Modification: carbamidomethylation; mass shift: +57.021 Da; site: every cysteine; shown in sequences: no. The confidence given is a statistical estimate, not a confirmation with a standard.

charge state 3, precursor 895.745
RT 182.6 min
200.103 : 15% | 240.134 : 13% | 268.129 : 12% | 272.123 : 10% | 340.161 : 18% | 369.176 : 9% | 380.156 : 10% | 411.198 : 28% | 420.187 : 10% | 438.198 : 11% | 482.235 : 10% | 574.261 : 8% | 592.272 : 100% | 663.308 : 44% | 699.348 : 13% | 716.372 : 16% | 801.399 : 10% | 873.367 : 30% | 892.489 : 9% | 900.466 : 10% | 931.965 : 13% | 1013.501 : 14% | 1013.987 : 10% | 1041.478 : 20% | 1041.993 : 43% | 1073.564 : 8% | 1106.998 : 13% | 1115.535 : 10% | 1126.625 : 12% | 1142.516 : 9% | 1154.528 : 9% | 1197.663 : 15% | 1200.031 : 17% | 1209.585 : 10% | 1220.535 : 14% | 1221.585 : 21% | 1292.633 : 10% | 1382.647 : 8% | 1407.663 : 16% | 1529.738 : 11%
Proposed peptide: TAIDAMGTAEGFHGYGPEQGYGWLR at M+1 [90%]
PTMs: none
Calculated monoisotopic mass: 2683.2125 Da
Intensity explained: 10%
Neutral mass: 2684.213 Da (M+1 peak)
Peak identities:
200.103 : 15% "n/a" | 240.134 : 13% "n/a" | 268.129 : 12% "n/a" | 272.123 : 10% "n/a" | 340.161 : 18% "n/a" | 369.176 : 9% "n/a" | 380.156 : 10% "n/a" | 411.198 : 28% "n/a" | 420.187 : 10% "n/a" | 438.198 : 11% "n/a" | 482.235 : 10% "n/a" | 574.261 : 8% "n/a" | 592.272 : 100% "n/a" | 663.308 : 44% "n/a" | 699.348 : 13% "n/a" | 716.372 : 16% "n/a" | 801.399 : 10% "n/a" | 873.367 : 30% "n/a" | 892.489 : 9% "n/a" | 900.466 : 10% "n/a" | 931.965 : 13% "n/a" | 1013.501 : 14% "n/a" | 1013.987 : 10% "n/a" | 1041.478 : 20% "y19++" | 1041.993 : 43% "n/a" | 1073.564 : 8% "n/a" | 1106.998 : 13% "y20++" | 1115.535 : 10% "n/a" | 1126.625 : 12% "n/a" | 1142.516 : 9% "y21++" | 1154.528 : 9% "n/a" | 1197.663 : 15% "n/a" | 1200.031 : 17% "y22++" | 1209.585 : 10% "n/a" | 1220.535 : 14% "n/a" | 1221.585 : 21% "n/a" | 1292.633 : 10% "n/a" | 1382.647 : 8% "y12" | 1407.663 : 16% "n/a" | 1529.738 : 11% "n/a"

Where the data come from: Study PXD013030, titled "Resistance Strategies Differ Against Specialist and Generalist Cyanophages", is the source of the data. Experimental condition: organism: Synechococcus; treatment: cyanophage infection. The digesting enzyme was trypsin. Precursors were fragmented using HCD; instrument: Q Exactive.